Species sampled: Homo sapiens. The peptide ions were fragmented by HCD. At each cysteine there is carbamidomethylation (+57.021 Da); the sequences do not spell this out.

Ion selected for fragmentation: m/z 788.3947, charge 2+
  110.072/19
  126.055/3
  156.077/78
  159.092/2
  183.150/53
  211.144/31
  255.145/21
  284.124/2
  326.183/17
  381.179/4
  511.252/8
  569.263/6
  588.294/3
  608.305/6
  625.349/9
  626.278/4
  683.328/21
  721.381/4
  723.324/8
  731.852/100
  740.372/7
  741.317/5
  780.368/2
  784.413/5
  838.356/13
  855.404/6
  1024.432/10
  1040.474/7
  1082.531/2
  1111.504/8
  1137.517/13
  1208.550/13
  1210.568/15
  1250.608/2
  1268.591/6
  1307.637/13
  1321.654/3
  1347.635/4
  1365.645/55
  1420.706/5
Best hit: LPPGENIDDWIAVH
Confidence in the match: 99%
Formula: C72H106N18O22 | Monoisotopic mass: 1574.7729 Da | Precursor error: +1.2 ppm | Matched intensity: 82% | Source protein: MOB kinase activator 3C (MOB3C, Q70IA8) | Order not shown by the fragments: G4-E5
Annotated peaks: 110.072 (imm. H); 156.077 (y1); 159.092 (imm. W); 183.150 (a2); 211.144 (b2); 255.145 (y2); 284.124 (PGE internal); 326.183 (y3); 381.179 (PPGE internal); 511.252 (PGENI internal); 608.305 (b6); 625.349 (y5); 626.278 (PGENID internal); 683.328 (y12++); 721.381 (b7); 731.852 (y13++); 740.372 (y6); 855.404 (y7); 1082.531 (y9); 1137.517 (b10); 1250.608 (b11); 1268.591 (y11); 1321.654 (b12); 1347.635 (y12-H2O); 1365.645 (y12); 1420.706 (b13)